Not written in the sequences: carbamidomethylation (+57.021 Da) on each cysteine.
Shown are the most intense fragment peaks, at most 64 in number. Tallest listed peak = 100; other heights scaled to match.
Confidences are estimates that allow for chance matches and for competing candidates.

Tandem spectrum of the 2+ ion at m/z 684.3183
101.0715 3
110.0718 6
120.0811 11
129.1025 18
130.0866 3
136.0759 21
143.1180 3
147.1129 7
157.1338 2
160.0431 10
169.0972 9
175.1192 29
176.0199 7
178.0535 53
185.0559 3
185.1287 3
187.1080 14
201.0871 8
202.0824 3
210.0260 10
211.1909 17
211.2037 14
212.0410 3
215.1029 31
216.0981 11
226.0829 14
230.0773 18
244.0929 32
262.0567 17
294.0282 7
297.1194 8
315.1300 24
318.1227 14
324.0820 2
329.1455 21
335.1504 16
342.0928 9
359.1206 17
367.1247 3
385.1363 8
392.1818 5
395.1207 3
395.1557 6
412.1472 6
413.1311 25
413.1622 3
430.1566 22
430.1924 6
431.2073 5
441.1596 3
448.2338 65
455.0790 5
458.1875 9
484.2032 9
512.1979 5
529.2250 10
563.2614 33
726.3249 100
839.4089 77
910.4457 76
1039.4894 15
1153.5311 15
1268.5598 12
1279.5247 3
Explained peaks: 175.1192 y1 | 335.1504 y2 | 448.2338 y3 | 563.2614 y4 | 726.3249 y5 | 839.4089 y6 | 910.4457 y7 | 1039.4894 y8 | 1153.5311 y9 | 1268.5598 y10 | 215.1029 b2 | 329.1455 b3 | 458.1875 b4 | 529.2250 b5 | 318.1227 y2-NH3 | 431.2073 y3-NH3 | 441.1596 b4-NH3 | 512.1979 b5-NH3 | 187.1080 a2 | 430.1924 a4 | 157.1338 AI-CO internal | 185.1287 AI internal | 201.0871 EA internal | 202.0824 DN-CO internal | 216.0981 NE-CO internal | 226.0829 NE-H2O internal | 230.0773 DN internal | 244.0929 NE internal | 297.1194 NEA-H2O internal | 315.1300 NEA internal | 359.1206 DNE internal | 392.1818 IYD internal | 430.1566 DNEA internal | 136.0759 immonium Y
Hits:
1) VDNEAIYDICR | 70%
2) VDNEAIYDLCR | 30%
Precursor neutral mass: 1366.622 Da

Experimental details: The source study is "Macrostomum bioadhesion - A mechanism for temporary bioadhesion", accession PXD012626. The sample was obtained from Macrostomum lignano. Conditions of this sample: strain: DV1; material: tail tissue; extract: deglycosylated. Protein cleavage by trypsin. These are HCD spectra acquired on Q Exactive.